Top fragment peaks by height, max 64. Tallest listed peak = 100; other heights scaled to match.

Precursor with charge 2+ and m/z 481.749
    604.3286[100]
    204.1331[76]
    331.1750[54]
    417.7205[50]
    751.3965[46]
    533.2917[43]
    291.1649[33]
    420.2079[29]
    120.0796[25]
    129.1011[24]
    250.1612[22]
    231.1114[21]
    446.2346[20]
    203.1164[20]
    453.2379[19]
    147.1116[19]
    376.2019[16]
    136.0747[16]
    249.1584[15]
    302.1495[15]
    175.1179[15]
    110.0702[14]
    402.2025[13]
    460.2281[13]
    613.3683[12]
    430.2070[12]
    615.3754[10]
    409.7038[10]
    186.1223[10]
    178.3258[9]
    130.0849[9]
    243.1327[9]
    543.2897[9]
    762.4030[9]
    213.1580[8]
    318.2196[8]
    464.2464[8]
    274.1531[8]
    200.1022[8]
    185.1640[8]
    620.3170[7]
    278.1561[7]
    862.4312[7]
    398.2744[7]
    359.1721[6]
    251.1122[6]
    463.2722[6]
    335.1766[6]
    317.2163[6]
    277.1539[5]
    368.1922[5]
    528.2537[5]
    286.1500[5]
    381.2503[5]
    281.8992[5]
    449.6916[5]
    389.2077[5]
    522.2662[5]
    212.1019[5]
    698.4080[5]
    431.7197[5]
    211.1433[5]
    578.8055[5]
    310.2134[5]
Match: GAT[-18.0106]FAIESGK (0.90)
Intensity explained: 65%
Bond coverage: 9 of 9
Order not shown by the fragments: none
Assignments:
- 120.0796: imm(F)
- 129.1011: y1-18
- 130.0849: y1-17
- 147.1116: y1
- 186.1223: y2-18
- 203.1164: int T[-18.0106]F-28
- 204.1331: y2
- 212.1019: b3
- 231.1114: int T[-18.0106]F
- 243.1327: int IE
- 291.1649: y3
- 302.1495: int AT[-18.0106]F
- 331.1750: a4
- 359.1721: b4
- 376.2019: y7^2
- 417.7205: y8^2
- 420.2079: y4
- 430.2070: b5
- 453.2379: y9^2
- 533.2917: y5
- 543.2897: b6
- 604.3286: y6
- 751.3965: y7

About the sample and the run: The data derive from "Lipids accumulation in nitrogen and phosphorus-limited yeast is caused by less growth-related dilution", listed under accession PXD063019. Species in the dataset: Yarrowia lipolytica and Rhodotorula toruloides. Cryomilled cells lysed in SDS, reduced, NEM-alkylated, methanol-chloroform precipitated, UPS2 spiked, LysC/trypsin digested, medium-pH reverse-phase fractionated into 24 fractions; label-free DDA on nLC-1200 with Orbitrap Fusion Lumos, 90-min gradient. The sample: strain: IFO0880; material: cells; method: label-free data-dependent acquisition, Orbitrap Fusion Lumos. Proteins were subjected to digestion with trypsin. Precursors were fragmented using HCD.